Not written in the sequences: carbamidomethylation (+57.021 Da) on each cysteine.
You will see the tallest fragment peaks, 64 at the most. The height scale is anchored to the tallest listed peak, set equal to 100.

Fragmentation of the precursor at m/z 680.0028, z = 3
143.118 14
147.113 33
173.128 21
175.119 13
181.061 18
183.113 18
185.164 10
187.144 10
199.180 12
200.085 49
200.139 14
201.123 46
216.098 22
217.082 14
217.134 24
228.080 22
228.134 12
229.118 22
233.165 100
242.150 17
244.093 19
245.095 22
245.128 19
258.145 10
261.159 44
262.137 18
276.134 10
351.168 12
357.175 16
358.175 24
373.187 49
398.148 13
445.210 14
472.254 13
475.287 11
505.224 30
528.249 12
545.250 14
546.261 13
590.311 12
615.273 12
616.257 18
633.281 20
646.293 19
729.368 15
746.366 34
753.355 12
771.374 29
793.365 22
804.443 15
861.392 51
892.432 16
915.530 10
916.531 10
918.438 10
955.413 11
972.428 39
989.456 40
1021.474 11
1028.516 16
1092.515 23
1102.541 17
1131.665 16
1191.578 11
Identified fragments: 147.113: y1+ +K | 262.137: y2+ +D | 505.224: y4+ +NE | 633.281: y5+ +Q | 746.366: y6+ +L | 861.392: y7+ +D | 989.456: y8+ +Q | 1102.541: y9+ +L | 245.095: b2+ +PM[+15.9949] | 358.175: b3+ +L | 445.210: b4+ +S | 546.261: b5+ +T | 615.273: y5-H2O+ | 616.257: y5-NH3+ | 972.428: y8-NH3+ | 528.249: b5-H2O+ | 771.374: b8-H2O+ | 918.438: b9-H2O+ | 258.145: int TVG | 357.175: int LQD
Possible sequences: {"PM[+15.9949]LSTVGSFLQDLQNEDK": 0.90}
Modifications: oxidation on M2; Calculated mass: 2036.9725 Da; Precursor error: +6.9 ppm; Backbone bonds with an ion: 12 of 17; Protein: Calcium uniporter regulatory subunit MCUb, mitochondrial (MCUB, Q9NWR8); Position in protein: 88-105; Organism: Homo sapiens

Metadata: The sample comes from Homo sapiens. Sample details: material: cell line; strain: OVSAHO. Cleaved with trypsin. Frag. method: HCD.